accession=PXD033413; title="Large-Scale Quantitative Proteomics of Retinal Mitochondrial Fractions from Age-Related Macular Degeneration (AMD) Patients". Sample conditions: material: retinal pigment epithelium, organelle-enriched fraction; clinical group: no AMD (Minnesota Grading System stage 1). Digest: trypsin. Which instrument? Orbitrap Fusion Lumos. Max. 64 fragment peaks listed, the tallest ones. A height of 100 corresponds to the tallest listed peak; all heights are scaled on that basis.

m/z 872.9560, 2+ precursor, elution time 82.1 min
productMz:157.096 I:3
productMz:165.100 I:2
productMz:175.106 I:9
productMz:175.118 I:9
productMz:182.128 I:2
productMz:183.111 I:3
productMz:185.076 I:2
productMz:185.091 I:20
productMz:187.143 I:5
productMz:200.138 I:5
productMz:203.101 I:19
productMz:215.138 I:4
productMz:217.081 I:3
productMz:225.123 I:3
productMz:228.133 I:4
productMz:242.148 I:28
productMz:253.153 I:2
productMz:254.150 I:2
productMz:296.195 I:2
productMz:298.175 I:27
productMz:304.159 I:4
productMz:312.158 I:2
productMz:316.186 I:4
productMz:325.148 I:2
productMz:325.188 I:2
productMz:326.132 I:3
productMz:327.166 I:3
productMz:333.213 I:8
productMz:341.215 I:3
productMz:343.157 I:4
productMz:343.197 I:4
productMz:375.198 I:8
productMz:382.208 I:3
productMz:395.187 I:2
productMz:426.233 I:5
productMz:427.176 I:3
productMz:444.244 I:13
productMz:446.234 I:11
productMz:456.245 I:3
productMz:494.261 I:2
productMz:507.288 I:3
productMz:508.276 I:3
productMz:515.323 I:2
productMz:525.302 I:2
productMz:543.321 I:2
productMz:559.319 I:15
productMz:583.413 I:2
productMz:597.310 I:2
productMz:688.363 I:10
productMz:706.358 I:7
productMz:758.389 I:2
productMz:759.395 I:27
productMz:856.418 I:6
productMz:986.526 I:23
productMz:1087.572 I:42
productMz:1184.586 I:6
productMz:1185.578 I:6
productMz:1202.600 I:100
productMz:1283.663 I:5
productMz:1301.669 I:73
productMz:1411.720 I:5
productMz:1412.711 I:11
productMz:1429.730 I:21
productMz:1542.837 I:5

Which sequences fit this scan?
TTLQVDTLNAELAAER (prob. 0.99)

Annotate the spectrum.
175.106 a2; 175.118 y1; 185.091 b2-H2O; 187.143 internal-TL-CO; 200.138 internal-QV-CO; 203.101 b2; 215.138 internal-TL; 217.081 internal-DT; 228.133 internal-QV; 242.148 internal-LQ; 298.175 b3-H2O; 304.159 y2; 316.186 b3; 325.188 internal-TLQ-H2O; 343.197 internal-TLQ; 375.198 y3; 426.233 b4-H2O; 444.244 b4; 446.234 y4; 456.245 internal-LQVD; 525.302 b5-H2O; 543.321 b5; 559.319 y5; 688.363 y6; 706.358 y13-H2O 2+; 759.395 b7; 856.418 y8-NH3; 986.526 b9; 1087.572 y10; 1184.586 y11-H2O; 1185.578 y11-NH3; 1202.600 y11; 1283.663 y12-H2O; 1301.669 y12; 1411.720 y13-H2O; 1412.711 y13-NH3; 1429.730 y13

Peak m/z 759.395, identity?
m/z: 759.395 | Ion: b7 | Description: the first 7 residues (TTLQVDT), charge 1+

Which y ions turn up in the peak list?
y1, y2, y3, y4, y5, y6, y10, y11, y12 and y13.

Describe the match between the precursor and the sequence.
The calculated m/z comes out at 872.9574, for an error of -1.6 ppm.